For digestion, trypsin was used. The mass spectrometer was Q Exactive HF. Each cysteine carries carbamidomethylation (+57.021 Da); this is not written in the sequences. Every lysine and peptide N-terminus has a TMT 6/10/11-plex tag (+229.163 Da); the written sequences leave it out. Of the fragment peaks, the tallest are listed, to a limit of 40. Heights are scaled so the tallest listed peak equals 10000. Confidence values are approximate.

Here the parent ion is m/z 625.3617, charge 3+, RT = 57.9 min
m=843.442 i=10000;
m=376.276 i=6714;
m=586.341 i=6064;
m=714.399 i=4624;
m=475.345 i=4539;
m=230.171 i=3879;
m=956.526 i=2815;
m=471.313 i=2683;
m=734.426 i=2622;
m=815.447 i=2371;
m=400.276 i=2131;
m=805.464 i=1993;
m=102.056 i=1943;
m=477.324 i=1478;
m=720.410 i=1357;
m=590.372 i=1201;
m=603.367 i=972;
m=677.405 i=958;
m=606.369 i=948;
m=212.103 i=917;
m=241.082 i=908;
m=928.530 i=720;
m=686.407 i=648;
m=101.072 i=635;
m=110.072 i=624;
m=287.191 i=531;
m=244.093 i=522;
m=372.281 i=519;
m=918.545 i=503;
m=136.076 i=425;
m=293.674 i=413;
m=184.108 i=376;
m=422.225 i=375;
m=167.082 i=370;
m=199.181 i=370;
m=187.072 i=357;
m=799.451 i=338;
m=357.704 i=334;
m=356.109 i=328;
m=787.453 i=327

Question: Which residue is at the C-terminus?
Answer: Lysine (K).

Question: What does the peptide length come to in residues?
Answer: The peptide is 14 residues long.

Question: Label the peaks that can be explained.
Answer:
mz,ion
376.276,y1
475.345,y2
590.372,y3
677.405,y4
734.426,y5
805.464,y6
918.545,y7
287.191,b1
400.276,b2
471.313,b3
586.341,b4
714.399,b5
843.442,b6
956.526,b7
787.453,y6-18
372.281,a2
686.407,a5
815.447,a6
928.530,a7
187.072,internal-AD
244.093,internal-DQ
101.072,immonium Q
102.056,immonium E
230.171,whole tag

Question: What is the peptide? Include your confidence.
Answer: GIADQELIAGSDVK
Reliability: 99%

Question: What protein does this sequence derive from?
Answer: Xin actin-binding repeat-containing protein 2 (Xirp2, Q4U4S6), residues 373 to 386.

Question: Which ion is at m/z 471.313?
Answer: The peak at m/z 471.313 is assigned to b3, which represents the first 3 residues (GIA), charge 1+.